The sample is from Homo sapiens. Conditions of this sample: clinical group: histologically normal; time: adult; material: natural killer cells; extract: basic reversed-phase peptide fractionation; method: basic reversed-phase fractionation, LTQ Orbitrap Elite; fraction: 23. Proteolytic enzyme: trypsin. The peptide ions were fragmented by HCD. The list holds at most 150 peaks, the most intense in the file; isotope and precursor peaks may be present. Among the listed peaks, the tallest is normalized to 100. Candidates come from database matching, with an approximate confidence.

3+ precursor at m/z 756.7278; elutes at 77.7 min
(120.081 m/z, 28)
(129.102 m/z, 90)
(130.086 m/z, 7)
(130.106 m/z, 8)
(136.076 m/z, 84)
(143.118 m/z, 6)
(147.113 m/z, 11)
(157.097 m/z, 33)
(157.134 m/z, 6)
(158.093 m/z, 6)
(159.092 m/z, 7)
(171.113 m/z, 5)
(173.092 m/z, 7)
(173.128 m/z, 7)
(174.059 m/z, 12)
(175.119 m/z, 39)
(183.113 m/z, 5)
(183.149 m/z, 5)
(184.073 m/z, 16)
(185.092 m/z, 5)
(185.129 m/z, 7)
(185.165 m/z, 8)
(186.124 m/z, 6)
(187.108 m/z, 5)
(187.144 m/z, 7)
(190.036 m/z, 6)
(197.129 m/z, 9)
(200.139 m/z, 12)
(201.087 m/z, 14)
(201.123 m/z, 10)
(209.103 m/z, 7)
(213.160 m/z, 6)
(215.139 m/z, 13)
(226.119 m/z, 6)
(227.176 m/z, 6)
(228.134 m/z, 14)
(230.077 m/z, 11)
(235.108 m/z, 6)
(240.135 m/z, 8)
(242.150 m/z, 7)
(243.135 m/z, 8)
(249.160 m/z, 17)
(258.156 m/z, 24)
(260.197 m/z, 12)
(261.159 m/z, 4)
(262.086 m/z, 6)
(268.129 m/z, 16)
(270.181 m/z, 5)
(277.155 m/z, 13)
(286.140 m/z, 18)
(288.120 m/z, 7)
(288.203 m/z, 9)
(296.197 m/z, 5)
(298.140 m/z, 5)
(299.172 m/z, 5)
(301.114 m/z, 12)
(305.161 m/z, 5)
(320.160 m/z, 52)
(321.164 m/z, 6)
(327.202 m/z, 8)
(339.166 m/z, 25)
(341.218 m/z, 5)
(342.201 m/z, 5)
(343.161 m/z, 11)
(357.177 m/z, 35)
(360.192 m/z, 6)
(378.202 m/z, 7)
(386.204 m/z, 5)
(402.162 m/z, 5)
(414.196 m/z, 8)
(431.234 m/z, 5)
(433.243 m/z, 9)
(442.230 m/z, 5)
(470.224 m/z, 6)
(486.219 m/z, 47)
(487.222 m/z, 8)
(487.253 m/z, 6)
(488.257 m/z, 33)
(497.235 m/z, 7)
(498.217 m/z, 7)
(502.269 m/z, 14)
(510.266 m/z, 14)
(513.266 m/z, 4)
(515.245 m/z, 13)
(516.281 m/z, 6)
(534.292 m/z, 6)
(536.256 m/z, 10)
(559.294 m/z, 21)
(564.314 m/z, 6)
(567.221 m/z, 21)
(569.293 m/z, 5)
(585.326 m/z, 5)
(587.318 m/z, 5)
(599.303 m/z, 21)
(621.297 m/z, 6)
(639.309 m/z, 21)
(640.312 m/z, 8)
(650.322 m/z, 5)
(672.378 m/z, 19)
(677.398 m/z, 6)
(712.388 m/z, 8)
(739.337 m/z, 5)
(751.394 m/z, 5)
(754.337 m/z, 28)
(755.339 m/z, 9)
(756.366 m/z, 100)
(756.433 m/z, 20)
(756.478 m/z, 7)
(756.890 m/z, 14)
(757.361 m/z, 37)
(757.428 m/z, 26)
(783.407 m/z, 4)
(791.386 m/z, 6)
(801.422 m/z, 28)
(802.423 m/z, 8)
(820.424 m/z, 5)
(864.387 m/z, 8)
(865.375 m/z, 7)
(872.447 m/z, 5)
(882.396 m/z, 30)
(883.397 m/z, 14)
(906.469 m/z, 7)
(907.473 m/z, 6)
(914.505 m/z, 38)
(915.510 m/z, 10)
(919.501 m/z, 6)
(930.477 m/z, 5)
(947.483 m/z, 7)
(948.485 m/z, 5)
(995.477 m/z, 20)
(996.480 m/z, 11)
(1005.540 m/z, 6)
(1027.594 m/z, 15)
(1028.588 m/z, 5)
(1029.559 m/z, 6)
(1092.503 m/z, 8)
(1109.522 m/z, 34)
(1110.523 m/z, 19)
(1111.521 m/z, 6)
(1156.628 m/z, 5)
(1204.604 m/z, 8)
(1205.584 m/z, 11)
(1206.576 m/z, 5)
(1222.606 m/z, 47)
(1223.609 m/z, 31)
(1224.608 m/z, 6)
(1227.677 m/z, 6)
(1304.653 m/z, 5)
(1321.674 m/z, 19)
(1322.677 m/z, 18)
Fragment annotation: y1 +R at 175.119, y4 +SFT at 510.266, y5 +E at 639.309, y6 +D at 754.337, y7 +Q at 882.396, y8 +L at 995.477, y9 +N at 1109.522, y10 +L at 1222.606, y11 +V at 1321.674, b1 +[+43.0058]-I at 157.097, b2 +Y at 320.160, b3 +L at 433.243, b4 +T at 534.292, b8 at 947.483, y1-17 at 158.093, y2-18 at 258.156, y5-18 at 621.297, y7-18 at 864.387, y7-17 at 865.375, y9-17 at 1092.503, y10-18 at 1204.604, y10-17 at 1205.584, y11-17 at 1304.653, b4-18 at 516.281, b5-18 at 587.318, a1 at 129.102, TA internal at 173.092, LV-28 internal at 185.165, LT-28 internal at 187.144, LT-18 internal at 197.129, NL-28 internal at 200.139, LV internal at 213.160, LT internal at 215.139, NL internal at 228.134, DN internal at 230.077, SF internal at 235.108, LQ internal at 242.150, YL-28 internal at 249.160, YL internal at 277.155, TAD internal at 288.120, ADN internal at 301.114, NLV internal at 327.202, LNL internal at 341.218, DNL internal at 343.161, LQD internal at 357.177, YLT-18 internal at 360.192, YLT internal at 378.202, TADN internal at 402.162, ADNL internal at 414.196, DNLV internal at 442.230, LQDE internal at 486.219, imm. F at 120.081, imm. Y at 136.076, a1 M+1 at 130.106, b2 M+1 at 321.164, LQDE internal M+1 at 487.222, y5 M+1 at 640.312, y6 M+1 at 755.339, y7 M+1 at 883.397, b8 M+1 at 948.485, y8 M+1 at 996.480, y9 M+1 at 1110.523, y9 M+2 at 1111.521, y10 M+1 at 1223.609, y10 M+2 at 1224.608, y11 M+1 at 1322.677
Proposed peptides:
- [+43.0058]-IYLTADNLVLNLQDESFTR, probability 99%
Mods: carbamylation on the N-terminus; Elemental formula: C100H158N26O34; Bonds covered: 13 of 18; Organism: Homo sapiens